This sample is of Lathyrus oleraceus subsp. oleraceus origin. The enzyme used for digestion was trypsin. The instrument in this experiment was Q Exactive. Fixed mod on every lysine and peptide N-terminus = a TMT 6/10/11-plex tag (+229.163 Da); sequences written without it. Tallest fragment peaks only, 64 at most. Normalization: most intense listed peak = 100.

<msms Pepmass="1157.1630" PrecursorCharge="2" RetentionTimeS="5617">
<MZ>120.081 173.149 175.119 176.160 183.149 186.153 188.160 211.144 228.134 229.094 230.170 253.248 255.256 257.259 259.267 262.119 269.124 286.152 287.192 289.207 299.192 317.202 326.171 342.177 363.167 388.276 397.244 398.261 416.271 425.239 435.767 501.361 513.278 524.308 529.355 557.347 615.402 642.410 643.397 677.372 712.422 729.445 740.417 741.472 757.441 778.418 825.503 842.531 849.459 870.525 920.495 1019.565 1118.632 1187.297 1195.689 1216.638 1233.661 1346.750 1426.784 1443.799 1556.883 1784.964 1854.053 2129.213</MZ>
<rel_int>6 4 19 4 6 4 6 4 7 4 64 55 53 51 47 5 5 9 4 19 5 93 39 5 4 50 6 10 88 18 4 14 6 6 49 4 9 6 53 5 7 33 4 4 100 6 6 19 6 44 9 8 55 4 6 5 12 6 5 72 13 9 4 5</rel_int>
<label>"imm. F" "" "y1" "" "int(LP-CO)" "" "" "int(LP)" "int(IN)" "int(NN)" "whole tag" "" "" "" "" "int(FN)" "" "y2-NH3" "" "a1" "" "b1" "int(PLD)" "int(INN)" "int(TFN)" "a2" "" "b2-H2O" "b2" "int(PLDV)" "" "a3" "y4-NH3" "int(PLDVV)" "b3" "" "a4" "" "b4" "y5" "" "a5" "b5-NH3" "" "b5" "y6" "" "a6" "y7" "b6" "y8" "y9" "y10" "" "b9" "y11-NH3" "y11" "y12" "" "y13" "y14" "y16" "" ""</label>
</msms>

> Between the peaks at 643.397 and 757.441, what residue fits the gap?
The gap amounts to 114.044; the matching residue is asparagine (N) at residue mass 114.043.

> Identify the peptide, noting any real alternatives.
SVINNLPLDVVAATFNLQR
Estimated confidence: 99%

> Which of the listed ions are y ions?
y1, y5, y6, y7, y8, y9, y10, y11, y12, y13, y14 and y16.